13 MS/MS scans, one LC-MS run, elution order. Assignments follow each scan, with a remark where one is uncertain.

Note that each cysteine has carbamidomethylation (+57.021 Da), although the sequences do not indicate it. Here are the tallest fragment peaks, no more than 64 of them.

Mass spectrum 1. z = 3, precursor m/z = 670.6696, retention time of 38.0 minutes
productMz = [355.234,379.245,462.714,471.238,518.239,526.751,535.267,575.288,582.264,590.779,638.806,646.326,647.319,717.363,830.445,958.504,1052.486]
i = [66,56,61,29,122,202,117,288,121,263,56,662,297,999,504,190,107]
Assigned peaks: 575.288 is y5, 646.326 is y6, 717.363 is y7, 830.445 is y8, 958.504 is y9, 379.245 is b3, 1052.486 is b8, 526.751 is b8^2+, 590.779 is b9^2+, 647.319 is b10^2+, 535.267 is y10-NH3^2+, 518.239 is b8-NH3^2+, 582.264 is b9-NH3^2+, 638.806 is b10-NH3^2+
Best candidate: KHLEQCQQQLAASNQAR
Estimated confidence: 0.90
Modifications: only the fixed ones | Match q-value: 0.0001 | Protein match: Uncharacterized protein (PP_2532, Q88JW5) | Species: Pseudomonas putida

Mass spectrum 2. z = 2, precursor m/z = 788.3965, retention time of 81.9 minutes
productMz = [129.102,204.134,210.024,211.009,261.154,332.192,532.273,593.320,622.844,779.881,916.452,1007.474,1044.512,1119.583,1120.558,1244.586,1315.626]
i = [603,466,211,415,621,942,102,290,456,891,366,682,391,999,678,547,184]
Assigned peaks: 204.134 is y2, 261.154 is y3, 332.192 is y4, 532.273 is y6, 593.320 is y12^2+, 916.452 is b9, 1044.512 is b10, 1244.586 is b12, 1315.626 is b13, 129.102 is y1-H2O, 779.881 is parent-NH3^2+
Best candidate: AGFDRLNAAQAEAGGK
Estimated confidence: 0.90
Modifications: none | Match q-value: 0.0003 | Protein match: DNA ligase (ligA, Q88F25) | Species: Pseudomonas putida

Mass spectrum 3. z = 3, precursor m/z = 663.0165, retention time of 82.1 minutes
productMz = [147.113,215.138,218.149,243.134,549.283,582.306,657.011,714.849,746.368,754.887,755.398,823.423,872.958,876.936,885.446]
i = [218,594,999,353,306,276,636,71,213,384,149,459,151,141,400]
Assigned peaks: 147.113 is y1, 218.149 is y2, 746.368 is y7, 754.887 is y13^2+, 823.423 is y14^2+, 549.283 is y14^3+, 872.958 is y15^2+, 582.306 is y15^3+, 243.134 is b2, 885.446 is b15^2+, 876.936 is b15-NH3^2+, 215.138 is a2, 657.011 is parent-H2O^3+
Best candidate: EIVHELNRHIIGQDDAK
Estimated confidence: 0.90
Modifications: none | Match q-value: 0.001 | Protein match: ATP-dependent protease ATPase subunit HslU (hslU, Q88D27) | Species: Pseudomonas putida

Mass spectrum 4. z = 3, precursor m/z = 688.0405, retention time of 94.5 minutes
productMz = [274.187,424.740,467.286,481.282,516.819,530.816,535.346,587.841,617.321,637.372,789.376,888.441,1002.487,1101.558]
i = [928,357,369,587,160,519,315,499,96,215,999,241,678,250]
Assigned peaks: 274.187 is y2, 617.321 is y5, 789.376 is y7, 888.441 is y8, 1002.487 is y9, 1101.558 is y10, 535.346 is b4, 424.740 is b7^2+, 481.282 is b8^2+, 530.816 is b9^2+, 587.841 is b10^2+, 637.372 is b11^2+
Best candidate: RIKHPSEIVNVGDEVDVR
Estimated confidence: 0.90
Modifications: none | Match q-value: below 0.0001 | Protein match: 30S ribosomal protein S1 (rpsA, Q88M03) | Species: Pseudomonas putida

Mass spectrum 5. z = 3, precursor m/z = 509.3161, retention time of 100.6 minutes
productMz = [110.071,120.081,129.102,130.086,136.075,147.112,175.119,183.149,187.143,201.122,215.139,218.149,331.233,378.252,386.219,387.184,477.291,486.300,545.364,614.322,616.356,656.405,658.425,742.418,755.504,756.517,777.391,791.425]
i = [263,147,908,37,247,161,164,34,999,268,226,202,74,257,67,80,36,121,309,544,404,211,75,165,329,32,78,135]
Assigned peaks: 147.112 is y1, 218.149 is y2, 331.233 is y3, 545.364 is y5, 755.504 is y7, 378.252 is y7^2+, 656.405 is y12^2+, 215.139 is b2, 386.219 is b7^2+, 129.102 is y1-H2O, 130.086 is y1-NH3, 201.122 is y2-NH3, 187.143 is a2
Best candidate: TLKGEKNPLTIIAK
Estimated confidence: 0.45
Close rivals: TLKGEKNPLTLIAK, 0.45
These differ only by I and L, which have the same mass.

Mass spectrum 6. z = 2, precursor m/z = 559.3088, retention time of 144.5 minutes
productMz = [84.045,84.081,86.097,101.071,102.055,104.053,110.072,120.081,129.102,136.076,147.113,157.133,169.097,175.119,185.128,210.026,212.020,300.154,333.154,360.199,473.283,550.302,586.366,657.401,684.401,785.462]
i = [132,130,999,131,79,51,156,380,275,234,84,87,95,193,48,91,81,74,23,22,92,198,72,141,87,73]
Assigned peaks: 175.119 is y1, 360.199 is y3, 473.283 is y4, 586.366 is y5, 657.401 is y6, 785.462 is y7, 333.154 is b3, 101.071 is a1, 550.302 is parent-H2O^2+, 157.133 is int. AL-CO, 185.128 is int. AL, 84.045 is imm(Q-NH3), 86.097 is imm(L/I), 120.081 is imm(F)
Best candidate: QGFQALLNAR
Estimated confidence: 0.99
Modifications: none | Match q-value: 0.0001 | Protein match: cyclic-guanylate-specific phosphodiesterase (PP_5263, Q88CB8) | Species: Pseudomonas putida

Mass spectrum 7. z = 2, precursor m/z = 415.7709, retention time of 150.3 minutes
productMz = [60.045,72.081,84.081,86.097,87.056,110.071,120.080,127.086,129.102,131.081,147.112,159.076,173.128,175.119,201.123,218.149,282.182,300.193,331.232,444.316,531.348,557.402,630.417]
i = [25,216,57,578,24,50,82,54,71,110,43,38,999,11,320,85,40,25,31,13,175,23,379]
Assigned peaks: 147.112 is y1, 218.149 is y2, 331.232 is y3, 444.316 is y4, 531.348 is y5, 630.417 is y6, 201.123 is b2, 300.193 is b3, 129.102 is y1-H2O, 282.182 is b3-H2O, 60.045 is a1, 173.128 is a2, 72.081 is imm(V), 84.081 is imm(K-NH3), 86.097 is imm(L/I)
Best candidate: SLVSLLAK
Estimated confidence: 0.99
Modifications: none | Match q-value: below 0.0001 | Protein match: chorismate mutase (PP_2170, Q88KW9) | Species: Pseudomonas putida

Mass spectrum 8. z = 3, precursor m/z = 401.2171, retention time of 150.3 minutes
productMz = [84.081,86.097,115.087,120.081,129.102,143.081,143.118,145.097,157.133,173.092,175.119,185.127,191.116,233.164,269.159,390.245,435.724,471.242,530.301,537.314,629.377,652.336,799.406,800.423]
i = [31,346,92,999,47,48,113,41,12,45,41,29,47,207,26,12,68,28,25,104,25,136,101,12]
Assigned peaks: 390.245 is y3, 537.314 is y4, 269.159 is y4^2+, 652.336 is y5, 799.406 is y6, 435.724 is y7^2+, 471.242 is y8^2+, 129.102 is y1-H2O, 233.164 is a2, 115.087 is int. AA-CO, 143.081 is int. AA, 157.133 is int. LA-CO, 185.127 is int. LA, 84.081 is imm(K-NH3), 86.097 is imm(L/I), 120.081 is imm(F)
Best candidate: FLAAFDFSRK
Estimated confidence: 0.99
Modifications: none | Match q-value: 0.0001 | Protein match: Tetratricopeptide repeat protein (PP_1787, Q88LY9) | Species: Pseudomonas putida

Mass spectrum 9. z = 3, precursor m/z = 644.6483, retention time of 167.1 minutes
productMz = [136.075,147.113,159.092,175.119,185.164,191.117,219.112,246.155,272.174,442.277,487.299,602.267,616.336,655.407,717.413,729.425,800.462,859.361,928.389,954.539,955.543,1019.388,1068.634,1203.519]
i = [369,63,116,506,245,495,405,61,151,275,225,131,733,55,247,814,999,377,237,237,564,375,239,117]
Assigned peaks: 175.119 is y1, 246.155 is y2, 487.299 is y4, 616.336 is y5, 729.425 is y6, 800.462 is y7, 859.361 is b9, 1019.388 is b10, 1203.519 is b12, 602.267 is b12^2+
Best candidate: RPGDGGFGDCLALEQLAR
Estimated confidence: 0.90
Modifications: only the fixed ones | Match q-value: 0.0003 | Protein match: 4-alpha-glucanotransferase (malQ, Q88FN7) | Species: Pseudomonas putida

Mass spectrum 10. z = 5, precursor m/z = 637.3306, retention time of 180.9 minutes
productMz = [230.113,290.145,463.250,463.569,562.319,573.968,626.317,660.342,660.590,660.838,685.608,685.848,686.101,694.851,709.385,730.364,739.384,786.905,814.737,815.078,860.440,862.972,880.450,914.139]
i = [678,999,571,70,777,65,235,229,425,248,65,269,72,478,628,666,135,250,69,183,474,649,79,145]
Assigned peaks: 290.145 is y2, 626.317 is y10^2+, 694.851 is y11^2+, 463.569 is y11^3+, 730.364 is y12^2+, 786.905 is y13^2+, 860.440 is y14^2+, 573.968 is y14^3+, 814.737 is y21^3+, 230.113 is b2, 685.848 is y11-H2O^2+, 815.078 is y21^3+ isotope
Best candidate: TQTLTPVHEVNSGVFLAHATIYRELDDR
Estimated confidence: 0.90
Modifications: none | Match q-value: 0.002 | Protein match: Acylneuraminate cytidylyltransferase (PP_1790, Q88LY6) | Species: Pseudomonas putida

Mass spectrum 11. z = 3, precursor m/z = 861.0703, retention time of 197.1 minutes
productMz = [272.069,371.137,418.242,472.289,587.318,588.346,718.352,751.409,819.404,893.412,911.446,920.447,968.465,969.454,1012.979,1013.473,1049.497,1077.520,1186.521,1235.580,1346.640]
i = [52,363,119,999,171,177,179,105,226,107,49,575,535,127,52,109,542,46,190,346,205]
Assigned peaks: 472.289 is y4, 587.318 is y5, 718.352 is y6, 819.404 is y7, 920.447 is y8, 1049.497 is y9, 1235.580 is y10, 893.412 is b8, 1346.640 is b12
Best candidate: YKGLGEMNPDQLWETTMDPTVR
Estimated confidence: 0.90
Modifications: none | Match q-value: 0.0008 | Protein match: DNA gyrase subunit B (gyrB, P13364) | Species: Pseudomonas putida

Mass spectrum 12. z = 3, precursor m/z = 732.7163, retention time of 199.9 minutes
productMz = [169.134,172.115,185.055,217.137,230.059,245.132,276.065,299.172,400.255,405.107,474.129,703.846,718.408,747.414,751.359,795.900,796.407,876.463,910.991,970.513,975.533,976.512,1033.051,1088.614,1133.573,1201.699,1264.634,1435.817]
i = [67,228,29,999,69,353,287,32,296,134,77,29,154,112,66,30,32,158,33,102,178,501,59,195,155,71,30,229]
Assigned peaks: 747.414 is y7, 876.463 is y8, 975.533 is y9, 1088.614 is y10, 1201.699 is y11, 1435.817 is y13, 718.408 is y13^2+, 910.991 is y16^2+, 976.512 is y17^2+, 1033.051 is y18^2+, 245.132 is b2, 217.137 is a2
Best candidate: MLMEQQPHLLVEGMLISAR
Estimated confidence: 0.99
Modifications: none | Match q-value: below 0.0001 | Protein match: NADH-quinone oxidoreductase subunit F (nuoF, Q88FH3) | Species: Pseudomonas putida
Probable co-eluting peptide: CDESIALAAMYTANHFPGVK (3+), giving 276.065 is b2, 400.255 is y4, 405.107 is b3, 970.513 is y9, 1133.573 is y10

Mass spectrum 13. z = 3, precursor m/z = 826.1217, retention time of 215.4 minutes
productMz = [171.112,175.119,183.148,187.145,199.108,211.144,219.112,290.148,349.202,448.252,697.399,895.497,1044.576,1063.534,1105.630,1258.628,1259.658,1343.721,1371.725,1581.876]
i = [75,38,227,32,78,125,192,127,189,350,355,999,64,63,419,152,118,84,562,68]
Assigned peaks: 175.119 is y1, 697.399 is y6, 349.202 is y6^2+, 895.497 is y8, 448.252 is y8^2+, 1105.630 is y10, 1044.576 is y19^2+, 219.112 is b2, 290.148 is b3, 1258.628 is b12, 1371.725 is b13, 1581.876 is b15, 1343.721 is a13, 171.112 is int. AV, 183.148 is int. LP-CO, 199.108 is int. PT, 211.144 is int. LP
Best candidate: FAAVEADLRDLGLPLPTPTQPVR
Estimated confidence: 0.90
Modifications: none | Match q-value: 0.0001 | Protein match: Heme oxygenase (PP_2582, Q88JR7) | Species: Pseudomonas putida

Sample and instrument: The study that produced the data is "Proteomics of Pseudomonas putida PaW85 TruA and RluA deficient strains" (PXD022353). The sample derives from Pseudomonas putida KT2440. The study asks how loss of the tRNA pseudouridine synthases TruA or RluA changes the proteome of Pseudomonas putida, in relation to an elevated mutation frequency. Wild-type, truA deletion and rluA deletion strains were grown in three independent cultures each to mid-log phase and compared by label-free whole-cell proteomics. Sample details: strain: PaW85 (KT2440 isogenic); material: whole cells; genotype: rluA deletion; medium: M9 glucose + casamino acids; time: mid-log phase. Protein cleavage by trypsin. Data were collected on LTQ Orbitrap XL.